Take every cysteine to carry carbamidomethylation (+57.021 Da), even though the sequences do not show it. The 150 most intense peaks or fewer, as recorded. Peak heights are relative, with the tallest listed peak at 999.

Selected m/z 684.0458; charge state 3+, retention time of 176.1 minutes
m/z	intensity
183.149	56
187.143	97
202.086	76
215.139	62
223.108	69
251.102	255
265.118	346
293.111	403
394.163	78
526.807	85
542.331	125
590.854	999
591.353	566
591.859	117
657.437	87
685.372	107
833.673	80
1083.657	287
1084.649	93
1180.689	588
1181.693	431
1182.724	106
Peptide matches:
1. YETLSYLPPLTDLQIRK 90%
Elemental formula: C95H152N22O28 | Theoretical neutral mass: 2049.1146 Da | Error: +0.5 ppm | Backbone bonds with an ion: 5 of 16 | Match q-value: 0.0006 | Precursor neutral mass: 2049.116 Da
Explained peaks: {"657.437": "y5", "1083.657": "y9", "542.331": "y9++", "1180.689": "y10", "590.854": "y10++", "293.111": "b2", "394.163": "b3", "265.118": "a2", "187.143": "internal TL-CO", "215.139": "internal TL", "223.108": "internal SY-CO", "251.102": "internal SY", "591.353": "y10++ isotope", "591.859": "y10++ 2nd isotope", "1181.693": "y10 isotope"}

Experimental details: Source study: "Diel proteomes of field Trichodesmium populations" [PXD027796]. Sample details: organism: Trichodesmium; material: colonies of mixed morphology; setting: open ocean surface, subtropical Atlantic; extract: SDS protein extract, tryptic digest. Proteins were subjected to digestion with trypsin. These spectra were measured on Q Exactive HF.